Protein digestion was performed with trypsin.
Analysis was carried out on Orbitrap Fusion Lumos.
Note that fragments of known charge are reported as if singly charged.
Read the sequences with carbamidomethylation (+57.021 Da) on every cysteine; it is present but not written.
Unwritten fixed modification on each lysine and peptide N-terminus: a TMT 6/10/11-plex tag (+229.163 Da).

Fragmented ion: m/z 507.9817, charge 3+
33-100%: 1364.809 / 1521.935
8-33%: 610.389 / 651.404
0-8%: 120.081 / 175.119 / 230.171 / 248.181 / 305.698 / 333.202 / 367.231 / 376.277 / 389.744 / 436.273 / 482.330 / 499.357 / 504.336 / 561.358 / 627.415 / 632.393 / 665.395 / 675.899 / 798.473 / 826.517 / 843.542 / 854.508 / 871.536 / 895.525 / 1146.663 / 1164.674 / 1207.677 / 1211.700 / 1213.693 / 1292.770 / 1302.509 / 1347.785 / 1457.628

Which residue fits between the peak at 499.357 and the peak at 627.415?
Subtraction gives 128.058, which matches the residue mass of glutamine (Q) (128.059).

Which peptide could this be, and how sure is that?
  LRQPFFQK [confident]

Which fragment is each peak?
y1 +K at 376.277, y2 +Q at 504.336, y3 +F at 651.404, y4 +F at 798.473, y5 +P at 895.525, b2 +LR at 499.357, b3 +Q at 627.415, b5 +PF at 871.536, b5^2 at 436.273, b7 +FQ at 1146.663, b2-NH3 at 482.330, b3-NH3 at 610.389, b3-NH3^2 at 305.698, b5-NH3 at 854.508, a5 at 843.542, prec at 1521.935, imm(F) at 120.081, whole tag at 230.171

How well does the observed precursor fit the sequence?
The calculated value is m/z 507.9817, and the resulting error is 0.0 ppm.

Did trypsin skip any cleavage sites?
The enzyme failed to cut after R2, giving a count of 1.